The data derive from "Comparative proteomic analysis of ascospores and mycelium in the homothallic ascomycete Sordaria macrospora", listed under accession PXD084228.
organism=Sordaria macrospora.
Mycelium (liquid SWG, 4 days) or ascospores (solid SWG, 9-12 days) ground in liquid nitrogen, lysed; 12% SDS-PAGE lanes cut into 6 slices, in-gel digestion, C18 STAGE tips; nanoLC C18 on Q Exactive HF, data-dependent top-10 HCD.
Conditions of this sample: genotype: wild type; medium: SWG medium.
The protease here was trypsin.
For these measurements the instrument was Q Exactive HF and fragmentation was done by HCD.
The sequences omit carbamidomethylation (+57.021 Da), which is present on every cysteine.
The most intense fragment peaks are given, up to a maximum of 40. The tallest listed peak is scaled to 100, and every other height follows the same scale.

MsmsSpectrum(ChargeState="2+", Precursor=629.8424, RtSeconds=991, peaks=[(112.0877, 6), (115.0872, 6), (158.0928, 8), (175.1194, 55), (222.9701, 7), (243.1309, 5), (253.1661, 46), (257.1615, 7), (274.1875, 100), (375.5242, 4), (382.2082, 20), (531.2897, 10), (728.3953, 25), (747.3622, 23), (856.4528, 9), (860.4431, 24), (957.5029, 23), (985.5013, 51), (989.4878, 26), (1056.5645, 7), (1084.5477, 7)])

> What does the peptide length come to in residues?
Its length is 10 residues.

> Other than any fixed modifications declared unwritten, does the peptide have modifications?
None.

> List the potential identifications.
LREISEQEVR (confidence 99%)

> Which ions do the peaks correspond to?
112.0877 is imm R-NH3, 158.0928 is y(1)-NH3, 175.1194 is y(1), 253.1661 is b(2)-NH3, 257.1615 is y(2)-NH3, 274.1875 is y(2), 382.2082 is b(3)-NH3, 531.2897 is y(4), 728.3953 is b(6), 747.3622 is y(6), 856.4528 is b(7), 860.4431 is y(7), 957.5029 is a(8), 985.5013 is b(8), 989.4878 is y(8)